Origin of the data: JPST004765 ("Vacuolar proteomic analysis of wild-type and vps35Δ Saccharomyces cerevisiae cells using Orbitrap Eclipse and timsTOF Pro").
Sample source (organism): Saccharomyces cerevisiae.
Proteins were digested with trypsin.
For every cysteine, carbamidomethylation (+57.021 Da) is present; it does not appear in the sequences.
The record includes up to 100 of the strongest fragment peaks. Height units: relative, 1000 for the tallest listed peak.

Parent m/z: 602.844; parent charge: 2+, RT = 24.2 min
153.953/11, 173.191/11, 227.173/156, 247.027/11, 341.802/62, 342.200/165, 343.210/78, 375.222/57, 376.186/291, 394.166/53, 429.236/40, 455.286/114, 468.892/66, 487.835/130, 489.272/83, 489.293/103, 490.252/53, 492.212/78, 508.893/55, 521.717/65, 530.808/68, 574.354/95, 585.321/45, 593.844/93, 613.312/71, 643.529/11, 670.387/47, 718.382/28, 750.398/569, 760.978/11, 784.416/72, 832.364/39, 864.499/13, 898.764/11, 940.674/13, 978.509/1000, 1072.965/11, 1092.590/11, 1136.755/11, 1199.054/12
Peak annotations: y3 at 375.222, y4 at 490.252, y6 at 750.398, y8 at 978.509, b2 at 227.173, b3 at 342.200, b4 at 455.286, y5-18 at 585.321, int DIF at 376.186
Peptide matches:
1. LIDIFIDDLK	0.99
Modifications: none; Matched intensity: 63%; Bond coverage: 5 of 9; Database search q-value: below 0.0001; Protein match: Protein MUK1 (MUK1, Q02866); Protein's organism: Saccharomyces cerevisiae; Order taken from the database: F5-I6, D8-K10